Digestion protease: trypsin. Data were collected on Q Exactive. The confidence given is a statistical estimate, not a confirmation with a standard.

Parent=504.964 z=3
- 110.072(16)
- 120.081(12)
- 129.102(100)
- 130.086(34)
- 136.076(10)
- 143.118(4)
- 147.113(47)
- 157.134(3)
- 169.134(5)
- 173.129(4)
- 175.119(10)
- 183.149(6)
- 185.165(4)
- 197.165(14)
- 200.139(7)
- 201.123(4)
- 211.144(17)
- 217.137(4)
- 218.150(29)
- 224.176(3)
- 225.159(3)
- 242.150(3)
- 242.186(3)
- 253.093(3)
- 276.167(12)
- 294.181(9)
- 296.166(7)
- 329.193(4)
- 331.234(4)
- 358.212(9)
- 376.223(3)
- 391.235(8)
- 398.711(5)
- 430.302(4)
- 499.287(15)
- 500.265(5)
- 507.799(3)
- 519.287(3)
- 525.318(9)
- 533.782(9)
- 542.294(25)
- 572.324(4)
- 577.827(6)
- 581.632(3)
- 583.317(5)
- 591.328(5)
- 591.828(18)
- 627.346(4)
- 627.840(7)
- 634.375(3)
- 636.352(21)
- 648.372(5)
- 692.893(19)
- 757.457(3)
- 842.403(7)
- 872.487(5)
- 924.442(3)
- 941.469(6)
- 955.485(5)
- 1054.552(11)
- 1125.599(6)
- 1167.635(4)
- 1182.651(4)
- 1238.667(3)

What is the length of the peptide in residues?
Residue count: 13.

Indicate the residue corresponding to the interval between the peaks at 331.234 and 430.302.
Taking the difference yields 99.068, in agreement with valine (V), residue mass 99.068.

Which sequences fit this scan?
KIQEAIREDVIAK
Est. probability: 99%

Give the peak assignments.
129.10 = y1-H2O, 130.09 = y1-NH3, 147.11 = y1, 200.14 = y2-H2O, 201.12 = y2-NH3, 218.15 = y2, 224.18 = b2-H2O, 225.16 = b2-NH3, 242.15 = internal IQ, 242.19 = b2, 331.23 = y3, 430.30 = y4, 499.29 = b4, 507.80 = y9 2+, 533.78 = b9-NH3 2+, 542.29 = b9 2+, 572.32 = y10 2+, 583.32 = b10-NH3 2+, 591.83 = b10 2+, 627.35 = y11-H2O 2+, 627.84 = y11-NH3 2+, 636.35 = y11 2+, 648.37 = b11 2+, 692.89 = y12 2+, 1182.65 = b10

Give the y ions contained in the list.
y1, y2, y3, y4, y9, y10, y11 and y12.

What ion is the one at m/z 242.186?
The annotation at m/z 242.186 is b2, which stands for the first 2 residues (KI), charge 1+.

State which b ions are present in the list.
b2, b4, b9, b10 and b11.